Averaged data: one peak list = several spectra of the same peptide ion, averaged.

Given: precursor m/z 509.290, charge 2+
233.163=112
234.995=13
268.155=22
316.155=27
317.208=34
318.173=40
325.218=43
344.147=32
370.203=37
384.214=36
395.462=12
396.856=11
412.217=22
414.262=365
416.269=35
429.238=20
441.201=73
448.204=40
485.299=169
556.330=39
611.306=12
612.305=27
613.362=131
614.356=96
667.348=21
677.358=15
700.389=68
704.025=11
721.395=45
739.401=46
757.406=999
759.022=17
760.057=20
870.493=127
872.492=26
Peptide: FIGSGAAPLGK, probability 99%
Share of listed intensity explained: 80%
Bonds covered: 8 of 10
Stretches of unproven order: L9-K11
Annotation: 233.16 -> a2, 268.16 -> int(PLG), 317.21 -> y3, 318.17 -> b3, 370.20 -> y9-H2O++, 414.26 -> y4, 485.30 -> y5, 556.33 -> y6, 613.36 -> y7, 614.36 -> y7 iso1, 700.39 -> y8, 739.40 -> y9-H2O, 757.41 -> y9, 870.49 -> y10

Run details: Species of origin: Zea mays. The spectra were recorded with CID fragmentation.